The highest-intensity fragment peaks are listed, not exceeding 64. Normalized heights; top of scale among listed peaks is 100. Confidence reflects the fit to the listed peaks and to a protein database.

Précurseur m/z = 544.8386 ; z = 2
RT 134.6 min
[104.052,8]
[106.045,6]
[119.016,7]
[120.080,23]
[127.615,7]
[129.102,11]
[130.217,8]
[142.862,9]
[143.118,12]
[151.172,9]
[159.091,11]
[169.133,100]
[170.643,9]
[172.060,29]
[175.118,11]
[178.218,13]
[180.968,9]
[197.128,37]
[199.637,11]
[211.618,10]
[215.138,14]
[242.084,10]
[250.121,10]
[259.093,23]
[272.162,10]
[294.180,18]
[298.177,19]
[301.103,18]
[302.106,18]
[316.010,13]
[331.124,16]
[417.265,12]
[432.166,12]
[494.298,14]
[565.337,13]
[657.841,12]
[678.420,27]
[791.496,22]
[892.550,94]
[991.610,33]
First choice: PVTLLASLFK
Probability: 99%
Chemical formula: C53H89N11O13
Error: -1.4 ppm
Bond coverage: 7 of 9
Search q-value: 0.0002
From protein: CCA tRNA nucleotidyltransferase 1, mitochondrial (TRNT1, Q96Q11)
Position in protein: 292-301
Taxon: Homo sapiens
Neutral mass: 1087.663 Da
Stretches of unproven order: S7-L8, F9-K10
Labelled peaks: 120.08 is Imm-F, 129.10 is y1-H2O, 169.13 is a2, 197.13 is b2, 215.14 is int. TL, 272.16 is int. LAS, 294.18 is y2, 298.18 is b3, 494.30 is y4, 565.34 is y5, 678.42 is y6, 791.50 is y7, 892.55 is y8, 991.61 is y9

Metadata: Sample from Homo sapiens. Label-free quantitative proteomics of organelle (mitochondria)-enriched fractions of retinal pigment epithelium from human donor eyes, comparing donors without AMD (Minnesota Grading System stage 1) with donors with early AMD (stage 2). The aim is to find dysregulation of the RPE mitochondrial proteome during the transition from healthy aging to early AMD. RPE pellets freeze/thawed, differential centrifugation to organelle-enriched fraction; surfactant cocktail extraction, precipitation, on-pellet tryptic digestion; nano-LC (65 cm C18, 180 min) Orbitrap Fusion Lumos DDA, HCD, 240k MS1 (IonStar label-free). The sample: material: retinal pigment epithelium, organelle-enriched fraction; clinical group: no AMD (Minnesota Grading System stage 1). Proteins were subjected to digestion with trypsin. The peptides were measured on Orbitrap Fusion Lumos.